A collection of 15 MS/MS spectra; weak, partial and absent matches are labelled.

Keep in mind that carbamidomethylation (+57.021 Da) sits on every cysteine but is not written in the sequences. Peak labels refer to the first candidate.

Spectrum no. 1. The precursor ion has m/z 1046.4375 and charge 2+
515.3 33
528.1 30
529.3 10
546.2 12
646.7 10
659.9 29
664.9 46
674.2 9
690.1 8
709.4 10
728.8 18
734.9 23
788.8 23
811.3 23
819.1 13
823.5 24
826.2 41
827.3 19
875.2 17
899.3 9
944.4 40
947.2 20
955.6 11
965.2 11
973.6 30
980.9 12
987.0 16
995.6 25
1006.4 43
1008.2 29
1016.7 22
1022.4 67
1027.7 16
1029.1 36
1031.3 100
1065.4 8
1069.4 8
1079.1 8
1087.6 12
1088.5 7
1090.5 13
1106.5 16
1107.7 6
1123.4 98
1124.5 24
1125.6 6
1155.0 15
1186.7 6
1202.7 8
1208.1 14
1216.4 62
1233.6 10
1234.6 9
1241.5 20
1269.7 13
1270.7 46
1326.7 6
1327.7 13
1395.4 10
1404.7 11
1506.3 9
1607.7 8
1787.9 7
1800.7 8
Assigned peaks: none made
Match: no peptide assigned
Precursor neutral mass: 2090.860 Da

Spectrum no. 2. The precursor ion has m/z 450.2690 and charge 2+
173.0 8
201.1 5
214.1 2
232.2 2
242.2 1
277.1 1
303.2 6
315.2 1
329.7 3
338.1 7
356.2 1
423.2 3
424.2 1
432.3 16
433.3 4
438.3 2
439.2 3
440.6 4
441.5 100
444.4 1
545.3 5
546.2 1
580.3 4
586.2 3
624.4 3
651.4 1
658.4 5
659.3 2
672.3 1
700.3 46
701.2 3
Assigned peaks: y2 at 232.2, y3 at 303.2, y6^2 at 329.7, b3-17 at 338.1, y4 at 432.3, y4+i at 433.3, parent-18^2 at 441.5, y5 at 545.3, y5+i at 546.2, b5-17 at 580.3, y6 at 658.4, y6+i at 659.3
Match: QILLEAGR [strong, 90%]
Explained intensity: 63% | Precursor neutral mass: 898.523 Da

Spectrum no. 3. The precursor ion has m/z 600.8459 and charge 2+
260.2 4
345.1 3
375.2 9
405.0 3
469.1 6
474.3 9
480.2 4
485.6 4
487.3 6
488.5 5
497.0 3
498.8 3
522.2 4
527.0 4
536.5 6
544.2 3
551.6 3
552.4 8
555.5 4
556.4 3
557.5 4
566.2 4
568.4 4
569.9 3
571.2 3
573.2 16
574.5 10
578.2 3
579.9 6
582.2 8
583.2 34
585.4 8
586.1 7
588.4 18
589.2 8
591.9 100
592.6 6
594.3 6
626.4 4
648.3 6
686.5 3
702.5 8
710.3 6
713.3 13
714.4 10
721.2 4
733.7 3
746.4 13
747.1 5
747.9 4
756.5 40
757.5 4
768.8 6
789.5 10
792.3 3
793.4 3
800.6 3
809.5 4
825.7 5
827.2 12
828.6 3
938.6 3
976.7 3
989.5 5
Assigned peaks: y2 at 260.2, y3 at 375.2, y4 at 474.3, y5 at 573.2, parent-18^2 at 591.9, y6 at 686.5, b7-17 at 710.3, b8-17 at 809.5
Match: QPSTTIVVDLK [moderate, 80%]
Precursor neutral mass: 1199.677 Da

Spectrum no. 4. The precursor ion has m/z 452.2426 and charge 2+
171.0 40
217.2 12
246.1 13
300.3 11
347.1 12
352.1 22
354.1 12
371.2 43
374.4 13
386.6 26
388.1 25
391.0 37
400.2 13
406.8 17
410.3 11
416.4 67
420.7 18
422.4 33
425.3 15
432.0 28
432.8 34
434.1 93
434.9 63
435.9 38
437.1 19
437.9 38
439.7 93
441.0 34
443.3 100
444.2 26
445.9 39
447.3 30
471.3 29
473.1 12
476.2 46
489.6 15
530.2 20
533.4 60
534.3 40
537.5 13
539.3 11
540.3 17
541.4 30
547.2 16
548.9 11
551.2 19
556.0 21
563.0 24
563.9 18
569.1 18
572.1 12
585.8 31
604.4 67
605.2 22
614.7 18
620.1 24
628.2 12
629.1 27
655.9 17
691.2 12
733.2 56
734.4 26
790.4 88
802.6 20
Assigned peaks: b2 at 171.0, b3 at 300.3, b4 at 371.2, b5-18 at 410.3, parent-18^2 at 443.3, y4 at 476.2, y5 at 533.4, y6 at 604.4, b7 at 628.2, y7 at 733.2, y7+i at 734.4, y8 at 790.4
Match: IGEAGSIEK [strong, 90%]
Explained intensity: 29% | Precursor neutral mass: 902.471 Da

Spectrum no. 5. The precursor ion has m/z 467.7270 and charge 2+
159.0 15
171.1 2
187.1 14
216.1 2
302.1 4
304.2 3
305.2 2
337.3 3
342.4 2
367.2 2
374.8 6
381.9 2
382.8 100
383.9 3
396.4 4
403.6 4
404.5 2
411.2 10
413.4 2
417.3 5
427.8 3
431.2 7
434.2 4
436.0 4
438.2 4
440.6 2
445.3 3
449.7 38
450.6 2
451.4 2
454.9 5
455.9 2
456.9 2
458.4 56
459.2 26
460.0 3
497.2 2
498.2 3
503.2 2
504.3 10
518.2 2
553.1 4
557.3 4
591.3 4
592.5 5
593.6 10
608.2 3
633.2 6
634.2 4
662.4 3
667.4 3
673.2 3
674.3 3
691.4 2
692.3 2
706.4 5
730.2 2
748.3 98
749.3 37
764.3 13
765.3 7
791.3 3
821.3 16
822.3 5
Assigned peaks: a2 at 159.0, b2 at 187.1, b3 at 302.1, y2 at 304.2, y3 at 417.3, b4 at 431.2, parent-18^2 at 458.4, y4 at 504.3, b5 at 518.2, y5 at 633.2, y6-18 at 730.2, y6 at 748.3, y6+i at 749.3
Match: SVDESLER [moderate, 75%]
Precursor neutral mass: 933.439 Da

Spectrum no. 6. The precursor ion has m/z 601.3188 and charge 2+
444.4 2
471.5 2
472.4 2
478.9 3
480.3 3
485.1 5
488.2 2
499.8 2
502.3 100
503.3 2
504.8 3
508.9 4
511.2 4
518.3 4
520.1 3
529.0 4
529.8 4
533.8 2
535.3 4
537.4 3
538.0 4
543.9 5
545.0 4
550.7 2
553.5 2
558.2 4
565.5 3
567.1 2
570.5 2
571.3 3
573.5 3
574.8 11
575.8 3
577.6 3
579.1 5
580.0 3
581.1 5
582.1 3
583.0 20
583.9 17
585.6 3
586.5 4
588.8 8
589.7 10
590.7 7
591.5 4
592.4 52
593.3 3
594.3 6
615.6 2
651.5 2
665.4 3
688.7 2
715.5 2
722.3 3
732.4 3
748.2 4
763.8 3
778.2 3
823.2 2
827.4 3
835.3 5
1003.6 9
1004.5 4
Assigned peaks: none made
Match: not identified
Precursor neutral mass: 1200.623 Da

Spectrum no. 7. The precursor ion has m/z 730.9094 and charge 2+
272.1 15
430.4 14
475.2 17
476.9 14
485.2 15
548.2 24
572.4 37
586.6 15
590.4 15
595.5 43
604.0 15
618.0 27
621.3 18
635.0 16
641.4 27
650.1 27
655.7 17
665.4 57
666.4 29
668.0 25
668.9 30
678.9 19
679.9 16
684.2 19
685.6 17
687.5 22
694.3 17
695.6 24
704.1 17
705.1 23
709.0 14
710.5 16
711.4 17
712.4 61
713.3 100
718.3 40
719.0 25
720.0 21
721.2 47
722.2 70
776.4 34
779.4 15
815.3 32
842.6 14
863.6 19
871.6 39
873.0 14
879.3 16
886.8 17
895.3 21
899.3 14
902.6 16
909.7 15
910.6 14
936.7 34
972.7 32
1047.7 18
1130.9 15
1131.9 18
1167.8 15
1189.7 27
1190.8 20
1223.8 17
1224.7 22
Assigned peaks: y2 at 272.1, y4 at 485.2, a5 at 548.2, y5 at 572.4, y11^2 at 618.0, y6 at 685.6, parent-18^2 at 722.2, b7 at 776.4, b8-18 at 871.6, y9 at 972.7, b11 at 1189.7, b11+i at 1190.8
Match: LLDFSSILSNVPR [weak, 55%]
Precursor neutral mass: 1459.804 Da

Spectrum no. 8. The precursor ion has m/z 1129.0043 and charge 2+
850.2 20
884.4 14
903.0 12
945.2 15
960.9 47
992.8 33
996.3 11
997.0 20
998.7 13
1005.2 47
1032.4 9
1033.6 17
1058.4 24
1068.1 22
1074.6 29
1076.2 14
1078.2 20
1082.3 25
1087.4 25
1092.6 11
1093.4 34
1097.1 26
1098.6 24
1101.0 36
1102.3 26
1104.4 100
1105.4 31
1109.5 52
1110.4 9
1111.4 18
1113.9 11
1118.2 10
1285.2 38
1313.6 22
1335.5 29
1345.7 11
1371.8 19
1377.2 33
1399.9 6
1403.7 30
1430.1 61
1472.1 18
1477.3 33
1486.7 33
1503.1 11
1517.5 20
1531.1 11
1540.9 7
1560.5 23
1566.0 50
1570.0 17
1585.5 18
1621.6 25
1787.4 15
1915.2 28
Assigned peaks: none made
Match: none found
Precursor neutral mass: 2255.994 Da

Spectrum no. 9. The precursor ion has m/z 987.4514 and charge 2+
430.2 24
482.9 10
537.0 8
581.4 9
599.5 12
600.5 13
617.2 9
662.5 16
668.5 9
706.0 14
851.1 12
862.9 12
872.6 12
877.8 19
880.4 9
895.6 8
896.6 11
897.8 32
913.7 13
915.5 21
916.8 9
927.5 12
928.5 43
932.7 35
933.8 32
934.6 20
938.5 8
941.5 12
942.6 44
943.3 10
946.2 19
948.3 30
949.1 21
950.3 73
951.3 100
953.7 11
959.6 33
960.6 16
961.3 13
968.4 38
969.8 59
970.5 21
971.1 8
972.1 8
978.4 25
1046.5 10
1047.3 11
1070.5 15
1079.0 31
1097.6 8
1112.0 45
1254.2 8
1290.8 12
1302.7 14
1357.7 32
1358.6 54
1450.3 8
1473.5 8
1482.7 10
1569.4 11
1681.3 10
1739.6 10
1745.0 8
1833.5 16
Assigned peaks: b6 at 617.2, b9-17 at 915.5, y8 at 928.5, parent-18^2 at 978.4, b10 at 1046.5, y12 at 1357.7, y16 at 1745.0
Match: QTGQSDPSMNPQAQSELR [very weak, 35%]
Precursor neutral mass: 1972.888 Da

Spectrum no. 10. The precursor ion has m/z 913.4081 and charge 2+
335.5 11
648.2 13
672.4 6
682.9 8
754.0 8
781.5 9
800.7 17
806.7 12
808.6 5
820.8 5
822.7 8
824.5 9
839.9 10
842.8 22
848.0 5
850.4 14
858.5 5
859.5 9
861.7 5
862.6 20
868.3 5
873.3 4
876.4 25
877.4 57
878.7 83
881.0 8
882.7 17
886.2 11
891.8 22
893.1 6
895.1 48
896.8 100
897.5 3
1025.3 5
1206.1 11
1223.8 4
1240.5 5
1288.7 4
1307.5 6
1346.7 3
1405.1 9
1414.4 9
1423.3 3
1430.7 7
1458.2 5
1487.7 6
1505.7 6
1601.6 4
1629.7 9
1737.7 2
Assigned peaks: none made
Match: unassigned
Precursor neutral mass: 1824.802 Da

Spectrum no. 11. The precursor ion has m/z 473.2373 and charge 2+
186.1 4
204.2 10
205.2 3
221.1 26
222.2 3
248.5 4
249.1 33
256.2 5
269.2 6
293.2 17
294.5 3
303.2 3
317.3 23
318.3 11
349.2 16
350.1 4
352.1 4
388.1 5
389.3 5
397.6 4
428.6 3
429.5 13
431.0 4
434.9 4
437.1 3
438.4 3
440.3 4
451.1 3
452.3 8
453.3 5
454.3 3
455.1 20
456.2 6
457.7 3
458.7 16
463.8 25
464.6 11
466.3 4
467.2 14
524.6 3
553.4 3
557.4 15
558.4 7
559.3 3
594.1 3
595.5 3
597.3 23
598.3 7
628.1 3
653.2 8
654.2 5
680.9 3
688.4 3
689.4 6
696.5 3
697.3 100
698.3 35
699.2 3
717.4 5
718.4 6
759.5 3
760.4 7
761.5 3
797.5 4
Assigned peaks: none made
Match: unidentified
Precursor neutral mass: 944.460 Da

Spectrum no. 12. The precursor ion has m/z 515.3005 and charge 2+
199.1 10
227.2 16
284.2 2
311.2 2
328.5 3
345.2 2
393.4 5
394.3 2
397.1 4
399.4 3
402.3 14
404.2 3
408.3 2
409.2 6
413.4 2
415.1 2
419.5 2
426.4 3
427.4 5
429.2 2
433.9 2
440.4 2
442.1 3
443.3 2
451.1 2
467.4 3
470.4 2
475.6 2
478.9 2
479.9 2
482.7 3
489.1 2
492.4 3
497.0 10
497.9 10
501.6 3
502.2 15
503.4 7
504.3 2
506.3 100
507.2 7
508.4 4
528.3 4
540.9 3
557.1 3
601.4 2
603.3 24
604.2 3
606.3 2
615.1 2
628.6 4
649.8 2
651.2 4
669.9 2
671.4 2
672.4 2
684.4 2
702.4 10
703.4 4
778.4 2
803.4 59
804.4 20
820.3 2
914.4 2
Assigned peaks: a2 at 199.1, b2 at 227.2, y7^2 at 402.3, b4-18 at 409.2, y4 at 502.2, parent-18^2 at 506.3, b5 at 528.3, y5 at 603.3, y5+i at 604.2, y6 at 702.4, y6+i at 703.4, y7 at 803.4, y7+i at 804.4
Match: LITVTPETR [moderate, 70%]
Precursor neutral mass: 1028.586 Da

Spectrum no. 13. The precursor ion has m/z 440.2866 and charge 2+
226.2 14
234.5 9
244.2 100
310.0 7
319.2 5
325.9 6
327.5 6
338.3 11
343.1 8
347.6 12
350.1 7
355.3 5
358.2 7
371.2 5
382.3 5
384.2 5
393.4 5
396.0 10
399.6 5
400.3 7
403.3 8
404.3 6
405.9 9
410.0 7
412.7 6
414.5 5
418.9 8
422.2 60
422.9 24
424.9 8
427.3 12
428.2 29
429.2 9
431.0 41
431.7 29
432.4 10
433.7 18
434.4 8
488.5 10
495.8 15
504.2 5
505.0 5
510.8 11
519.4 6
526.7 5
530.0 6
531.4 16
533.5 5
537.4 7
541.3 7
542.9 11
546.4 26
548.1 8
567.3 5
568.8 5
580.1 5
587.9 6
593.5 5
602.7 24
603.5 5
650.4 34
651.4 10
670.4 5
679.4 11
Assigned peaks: none made
Match: none found
Precursor neutral mass: 878.559 Da

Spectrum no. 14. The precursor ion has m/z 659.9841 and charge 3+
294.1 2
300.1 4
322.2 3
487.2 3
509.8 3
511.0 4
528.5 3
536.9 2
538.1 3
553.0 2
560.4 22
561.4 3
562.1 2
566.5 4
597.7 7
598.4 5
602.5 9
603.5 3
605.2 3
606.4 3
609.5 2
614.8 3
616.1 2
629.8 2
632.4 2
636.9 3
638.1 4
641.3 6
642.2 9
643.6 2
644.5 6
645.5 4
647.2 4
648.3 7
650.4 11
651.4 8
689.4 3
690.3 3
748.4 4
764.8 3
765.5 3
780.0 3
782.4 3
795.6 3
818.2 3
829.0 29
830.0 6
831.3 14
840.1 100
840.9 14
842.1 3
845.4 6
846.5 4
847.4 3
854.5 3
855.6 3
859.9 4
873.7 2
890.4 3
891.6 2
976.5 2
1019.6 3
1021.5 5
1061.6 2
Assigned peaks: y2 at 322.2, y5 at 648.3, b16^2 at 829.0
Match: SSDHSSSTDNQIARGIFR [weak, 55%]
Precursor neutral mass: 1976.930 Da

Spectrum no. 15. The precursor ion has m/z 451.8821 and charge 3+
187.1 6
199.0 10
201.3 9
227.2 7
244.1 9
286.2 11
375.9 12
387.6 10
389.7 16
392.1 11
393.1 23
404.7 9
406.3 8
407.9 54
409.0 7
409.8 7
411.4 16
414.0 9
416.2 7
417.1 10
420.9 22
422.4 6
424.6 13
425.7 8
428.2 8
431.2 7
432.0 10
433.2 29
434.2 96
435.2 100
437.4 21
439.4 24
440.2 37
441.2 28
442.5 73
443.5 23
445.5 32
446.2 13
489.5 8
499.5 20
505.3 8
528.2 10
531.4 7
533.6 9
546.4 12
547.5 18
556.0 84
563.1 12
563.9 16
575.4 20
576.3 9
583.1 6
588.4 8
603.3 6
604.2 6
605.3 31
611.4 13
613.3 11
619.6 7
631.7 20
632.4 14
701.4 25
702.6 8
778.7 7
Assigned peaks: y8^2 at 404.7, b5-18 at 528.2, b5 at 546.4, y11^2 or b11^2 at 547.5, b6 at 603.3, b12^2 at 604.2
Match: MEALTGSSSQTNK [weak, 45%]
Precursor neutral mass: 1352.624 Da

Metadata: This one is from Ceratopteris richardii. Enzymatic digestion was performed using trypsin. The peptides were measured on Orbitrap Fusion. The fragment scans are low resolution (about ±0.5 m/z).